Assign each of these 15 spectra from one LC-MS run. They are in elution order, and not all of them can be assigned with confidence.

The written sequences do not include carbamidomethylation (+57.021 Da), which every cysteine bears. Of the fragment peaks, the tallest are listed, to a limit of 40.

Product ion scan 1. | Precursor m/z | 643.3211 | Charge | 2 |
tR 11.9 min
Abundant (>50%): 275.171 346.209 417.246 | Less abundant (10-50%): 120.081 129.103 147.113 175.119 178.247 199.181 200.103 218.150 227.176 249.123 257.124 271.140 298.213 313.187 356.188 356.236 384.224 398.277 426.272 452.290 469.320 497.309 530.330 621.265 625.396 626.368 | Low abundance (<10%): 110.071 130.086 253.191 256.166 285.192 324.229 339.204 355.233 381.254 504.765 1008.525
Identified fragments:
ion	m/z
y1+	147.11
y8+	1008.53
y8++	504.77
y1-H2O+	129.10
y1-NH3+	130.09
y5-NH3++	313.19
a2+	249.12
immonium H	110.07
immonium F	120.08
Rank 1: FEDNHERPIK selected as M+1, 0.50; other, 0.50

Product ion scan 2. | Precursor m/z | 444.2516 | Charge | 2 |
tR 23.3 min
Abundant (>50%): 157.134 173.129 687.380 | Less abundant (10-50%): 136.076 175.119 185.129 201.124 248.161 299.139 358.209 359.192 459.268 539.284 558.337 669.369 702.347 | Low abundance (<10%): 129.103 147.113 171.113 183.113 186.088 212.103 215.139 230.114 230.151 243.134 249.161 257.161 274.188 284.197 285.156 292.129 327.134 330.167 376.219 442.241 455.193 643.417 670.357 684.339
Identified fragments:
ion	m/z
y1+	175.12
y2+	274.19
y4+	459.27
y5+	558.34
y6+	687.38
b2+	201.12
b3+	330.17
y2-NH3+	257.16
y4-NH3+	442.24
y6-H2O+	669.37
y6-NH3+	670.36
b2-H2O+	183.11
a2+	173.13
internal-GQ	186.09
internal-LE-CO	215.14
internal-LE	243.13
internal-VGQ	285.16
Rank 1: SLEVGQVR, 0.99
Precursor error: +1.6 ppm; Intensity explained: 58%; Backbone bonds with an ion: 5 of 7

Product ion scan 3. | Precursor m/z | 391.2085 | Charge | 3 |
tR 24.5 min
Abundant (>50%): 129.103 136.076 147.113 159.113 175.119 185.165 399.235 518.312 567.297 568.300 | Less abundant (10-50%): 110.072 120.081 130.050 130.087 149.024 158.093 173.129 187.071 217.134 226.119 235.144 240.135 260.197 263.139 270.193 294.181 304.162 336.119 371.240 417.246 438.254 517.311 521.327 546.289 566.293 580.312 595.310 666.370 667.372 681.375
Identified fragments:
ion	m/z
y1+	175.12
y2+	304.16
y3+	417.25
y4+	546.29
b2+	270.19
b3+	399.24
y1-NH3+	158.09
b4-NH3++	240.14
a3+	371.24
Rank 1: RLEPEELER selected as M+1, 0.99
Intensity explained: 23%; Backbone bonds with an ion: 6 of 8

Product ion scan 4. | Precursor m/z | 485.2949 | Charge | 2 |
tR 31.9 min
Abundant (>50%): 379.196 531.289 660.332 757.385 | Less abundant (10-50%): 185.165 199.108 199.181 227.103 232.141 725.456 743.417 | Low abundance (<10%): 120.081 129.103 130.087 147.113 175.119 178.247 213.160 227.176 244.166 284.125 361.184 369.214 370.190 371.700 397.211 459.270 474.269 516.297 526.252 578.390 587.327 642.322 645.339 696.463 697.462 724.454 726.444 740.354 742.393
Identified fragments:
ion	m/z
y1+	175.12
y2+	232.14
y4+	459.27
y5+	587.33
y7+	743.42
b2+	227.18
a2+	199.18
Rank 1: LIGVQVQGR, 0.75; other, 0.25

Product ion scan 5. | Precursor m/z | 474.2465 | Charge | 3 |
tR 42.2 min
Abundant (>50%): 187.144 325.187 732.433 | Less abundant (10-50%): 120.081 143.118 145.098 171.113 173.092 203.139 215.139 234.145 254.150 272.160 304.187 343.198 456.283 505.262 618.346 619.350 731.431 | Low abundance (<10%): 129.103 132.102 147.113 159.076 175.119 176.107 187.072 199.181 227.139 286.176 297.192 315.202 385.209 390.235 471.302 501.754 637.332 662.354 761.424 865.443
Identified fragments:
ion	m/z
y1+	147.11
y7+	865.44
y8++	501.75
y11++	637.33
y1-H2O+	129.10
y5-NH3+	662.35
immonium F	120.08
Rank 1: FTGLHADYLQQK, 0.70; other, 0.30

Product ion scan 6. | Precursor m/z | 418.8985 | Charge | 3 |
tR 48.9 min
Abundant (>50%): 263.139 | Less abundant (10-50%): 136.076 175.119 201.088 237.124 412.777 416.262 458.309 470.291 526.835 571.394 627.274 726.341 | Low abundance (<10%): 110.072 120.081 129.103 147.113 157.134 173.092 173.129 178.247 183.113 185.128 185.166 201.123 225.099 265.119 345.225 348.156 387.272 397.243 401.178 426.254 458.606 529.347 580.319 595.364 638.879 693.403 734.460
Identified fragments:
ion	m/z
y1+	175.12
y3+	345.23
y4+	416.26
y5+	529.35
b3+	401.18
b5+	627.27
b6+	726.34
Rank 1: N(+0.98)ERPEVLAGIR, 0.98
Precursor error: +0.7 ppm; Intensity explained: 16%; Backbone bonds with an ion: 6 of 10

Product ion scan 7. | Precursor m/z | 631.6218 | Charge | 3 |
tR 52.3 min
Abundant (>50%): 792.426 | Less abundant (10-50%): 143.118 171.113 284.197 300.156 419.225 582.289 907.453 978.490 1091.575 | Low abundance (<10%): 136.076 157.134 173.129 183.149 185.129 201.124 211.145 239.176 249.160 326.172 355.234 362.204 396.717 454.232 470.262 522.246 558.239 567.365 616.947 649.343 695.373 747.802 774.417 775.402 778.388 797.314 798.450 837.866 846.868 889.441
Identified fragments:
ion	m/z
y7+	778.39
y13++	747.80
y15++	846.87
b2+	201.12
y15-H2O++	837.87
a2+	173.13
immonium Y	136.08
Rank 1: TVVVYSQGQDEAGAFQR + a calcium ion in place of two protons (+37.947 Da) (site open), 0.40; other, 0.60

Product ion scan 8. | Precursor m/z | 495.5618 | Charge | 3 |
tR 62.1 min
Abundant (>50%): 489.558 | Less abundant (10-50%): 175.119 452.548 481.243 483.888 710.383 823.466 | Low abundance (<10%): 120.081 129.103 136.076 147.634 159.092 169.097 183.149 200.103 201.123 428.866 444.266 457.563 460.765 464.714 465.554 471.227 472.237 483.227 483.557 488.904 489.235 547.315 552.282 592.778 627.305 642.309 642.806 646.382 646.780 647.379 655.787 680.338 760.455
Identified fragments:
ion	m/z
y1+	175.12
y4+	552.28
y5+	680.34
y10++	642.81
y10+++	428.87
y11+++	452.55
precursor-H2O+++	489.56
immonium Y	136.08
Rank 1: EANLEPIQYVDR with a calcium ion in place of two protons (+37.947 Da) (unlocalised), 0.40; other, 0.60

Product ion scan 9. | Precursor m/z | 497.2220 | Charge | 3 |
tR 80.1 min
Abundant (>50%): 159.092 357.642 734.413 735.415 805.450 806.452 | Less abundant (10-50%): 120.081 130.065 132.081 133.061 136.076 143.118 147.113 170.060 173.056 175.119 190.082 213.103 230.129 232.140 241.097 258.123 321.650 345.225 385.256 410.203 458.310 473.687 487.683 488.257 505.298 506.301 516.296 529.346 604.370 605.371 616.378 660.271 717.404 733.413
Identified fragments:
ion	m/z
y1+	175.12
y3+	385.26
y4+	516.30
y10++	660.27
a2+	143.12
immonium Y	136.08
Rank 1: GIYQVDMEMPIR plus a calcium ion in place of two protons (+37.947 Da), site not determined, 0.40; other, 0.60

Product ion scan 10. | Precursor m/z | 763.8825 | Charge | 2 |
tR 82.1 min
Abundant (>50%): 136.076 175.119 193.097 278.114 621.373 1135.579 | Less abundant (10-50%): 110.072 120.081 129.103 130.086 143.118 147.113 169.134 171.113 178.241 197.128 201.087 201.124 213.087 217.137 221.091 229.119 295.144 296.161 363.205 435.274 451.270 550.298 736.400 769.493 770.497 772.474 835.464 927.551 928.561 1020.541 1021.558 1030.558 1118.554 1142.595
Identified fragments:
ion	m/z
y1+	175.12
y3+	451.27
y5+	621.37
y6+	736.40
y7+	835.46
y9+	1020.54
y10+	1135.58
b2+	221.09
b3+	278.11
y10-NH3+	1118.55
a2+	193.10
internal-GI-CO	143.12
internal-GI	171.11
internal-ID-CO	201.12
internal-ID	229.12
immonium Y	136.08
Rank 1: GYGIDGQVDGILYR selected as M+1, 0.90
Intensity explained: 57%; Backbone bonds with an ion: 9 of 13

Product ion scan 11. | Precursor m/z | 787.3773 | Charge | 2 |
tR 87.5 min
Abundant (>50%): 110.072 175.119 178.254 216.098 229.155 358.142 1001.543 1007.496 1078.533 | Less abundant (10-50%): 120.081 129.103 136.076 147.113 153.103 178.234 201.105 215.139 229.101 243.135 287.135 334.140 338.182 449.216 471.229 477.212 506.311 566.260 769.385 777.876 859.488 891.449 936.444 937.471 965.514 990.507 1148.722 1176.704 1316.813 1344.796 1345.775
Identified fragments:
ion	m/z
y1+	175.12
y4+	506.31
y8+	1007.50
y9+	1078.53
b2+	243.14
b5+	566.26
b4-H2O+	477.21
a2+	215.14
precursor-H2O++	777.88
immonium H	110.07
immonium F	120.08
Rank 1: ELDHAAWEDFLAR selected as M+1, 0.99
Intensity explained: 33%; Backbone bonds with an ion: 5 of 12

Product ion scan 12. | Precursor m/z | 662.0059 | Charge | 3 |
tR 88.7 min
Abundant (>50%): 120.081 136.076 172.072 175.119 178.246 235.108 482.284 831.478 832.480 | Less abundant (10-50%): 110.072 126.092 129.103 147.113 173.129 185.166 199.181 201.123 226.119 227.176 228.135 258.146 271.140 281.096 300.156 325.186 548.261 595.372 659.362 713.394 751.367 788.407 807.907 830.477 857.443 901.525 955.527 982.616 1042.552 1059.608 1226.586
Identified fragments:
ion	m/z
y1+	175.12
y5+	659.36
y6+	788.41
b3+	226.12
y13-H2O++	713.39
immonium H	110.07
immonium F	120.08
immonium Y	136.08
Rank 1: APGENAGLFAGPLEYAIHR selected as M+1, 0.40; APGEN(+0.98)AGLFAGPLEYAIHR, 0.20; other, 0.40

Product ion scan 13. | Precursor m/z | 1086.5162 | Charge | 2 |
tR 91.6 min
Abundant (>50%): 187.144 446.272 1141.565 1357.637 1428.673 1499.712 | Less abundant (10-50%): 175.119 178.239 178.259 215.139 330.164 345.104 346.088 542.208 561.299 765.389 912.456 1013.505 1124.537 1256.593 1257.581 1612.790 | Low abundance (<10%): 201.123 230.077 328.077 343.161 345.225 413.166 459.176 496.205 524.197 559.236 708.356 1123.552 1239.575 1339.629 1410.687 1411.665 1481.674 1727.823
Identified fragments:
ion	m/z
y1+	175.12
y3+	345.23
y4+	446.27
y5+	561.30
y7+	765.39
y8+	912.46
y9+	1013.51
y10+	1141.57
y11+	1256.59
y12+	1357.64
y13+	1428.67
y14+	1499.71
y15+	1612.79
y16+	1727.82
b2+	215.14
b3+	330.16
b5+	559.24
y10-H2O+	1123.55
y10-NH3+	1124.54
y11-NH3+	1239.58
y12-H2O+	1339.63
b5-NH3+	542.21
a2+	187.14
internal-DN	230.08
internal-IDN	343.16
internal-DND	345.10
Rank 1: TIDNDLAATDQTFGFDTAVR selected as M+1, 0.90
Intensity explained: 85%; Backbone bonds with an ion: 16 of 19

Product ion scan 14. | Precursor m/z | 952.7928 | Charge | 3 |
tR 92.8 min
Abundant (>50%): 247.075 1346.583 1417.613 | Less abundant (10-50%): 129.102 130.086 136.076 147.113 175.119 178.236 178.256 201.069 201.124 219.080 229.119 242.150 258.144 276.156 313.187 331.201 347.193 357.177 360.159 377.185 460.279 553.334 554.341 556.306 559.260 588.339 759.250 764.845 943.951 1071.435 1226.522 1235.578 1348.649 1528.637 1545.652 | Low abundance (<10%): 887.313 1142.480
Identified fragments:
ion	m/z
y1+	147.11
y3+	331.20
y6+	556.31
b2+	247.08
b11+	1226.52
y1-H2O+	129.10
y1-NH3+	130.09
y3-H2O+	313.19
a2+	219.08
Rank 1: DMVSLVGHEEEPVACVEFTVAGPAPSK selected as M+1, 0.50; other, 0.50

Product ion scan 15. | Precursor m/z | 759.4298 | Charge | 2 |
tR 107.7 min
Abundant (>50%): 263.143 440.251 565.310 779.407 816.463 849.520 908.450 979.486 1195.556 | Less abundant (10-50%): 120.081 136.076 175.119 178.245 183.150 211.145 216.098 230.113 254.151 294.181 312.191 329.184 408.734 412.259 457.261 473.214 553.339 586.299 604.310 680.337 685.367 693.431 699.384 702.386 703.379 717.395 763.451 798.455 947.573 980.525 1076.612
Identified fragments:
ion	m/z
y2+	263.14
y7+	702.39
b4+	329.18
b7+	604.31
b8+	717.40
b9+	816.46
b3-H2O+	254.15
b7-H2O+	586.30
b8-H2O+	699.38
b9-H2O+	798.46
internal-SAG	216.10
internal-TGA	230.11
internal-PIT-H2O	294.18
internal-PIT	312.19
internal-PITGA	440.25
internal-PITGAI	553.34
immonium F	120.08
Rank 1: LSAGAGFIVPITGAIM, 0.90
Precursor error: +8.4 ppm; Intensity explained: 44%; Backbone bonds with an ion: 5 of 15

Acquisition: Species of origin: Moorella thermoacetica ATCC 39073. Sample conditions: strain: ATCC 39073. Protease used: trypsin. Acquisition details: instrument Orbitrap Fusion Lumos, fragmentation HCD.